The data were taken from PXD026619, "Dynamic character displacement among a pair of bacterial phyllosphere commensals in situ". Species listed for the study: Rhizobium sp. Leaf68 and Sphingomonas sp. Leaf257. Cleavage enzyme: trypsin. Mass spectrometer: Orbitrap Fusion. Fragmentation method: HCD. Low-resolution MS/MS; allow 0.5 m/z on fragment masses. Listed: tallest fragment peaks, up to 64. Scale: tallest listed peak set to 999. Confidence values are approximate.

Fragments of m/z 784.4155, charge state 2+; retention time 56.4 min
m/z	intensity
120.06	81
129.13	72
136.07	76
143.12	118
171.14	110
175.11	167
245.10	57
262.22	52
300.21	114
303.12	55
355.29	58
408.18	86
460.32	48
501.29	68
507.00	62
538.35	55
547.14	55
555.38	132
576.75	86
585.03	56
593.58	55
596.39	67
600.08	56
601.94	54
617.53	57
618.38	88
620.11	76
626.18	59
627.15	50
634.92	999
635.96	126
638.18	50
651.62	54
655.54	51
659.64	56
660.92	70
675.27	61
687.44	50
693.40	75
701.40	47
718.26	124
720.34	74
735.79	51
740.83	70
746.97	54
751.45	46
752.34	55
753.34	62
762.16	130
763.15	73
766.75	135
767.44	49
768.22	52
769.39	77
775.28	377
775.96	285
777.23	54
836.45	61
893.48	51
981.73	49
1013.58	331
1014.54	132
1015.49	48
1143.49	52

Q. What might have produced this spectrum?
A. GLEVRPLQSYYSR, 99%

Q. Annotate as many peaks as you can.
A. y1 +R (175.11) | y2 +S (262.22) | y5 +SYY (675.27) | y8 +PLQ (1013.58) | y10 2+ +VR (634.92) | b2 +GL (171.14) | b3 +E (300.21) | b5 +VR (555.38) | b8 +PLQ (893.48) | y2-NH3 (245.10) | y3-NH3 (408.18) | b5-NH3 (538.35) | a2 (143.12) | precursor-H2O 2+ (775.28) | Y immonium (136.07) | y8 isotope (1014.54)

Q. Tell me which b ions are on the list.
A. b2, b3, b5 and b8.

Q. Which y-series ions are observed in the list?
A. y1, y2, y5, y8 and y10.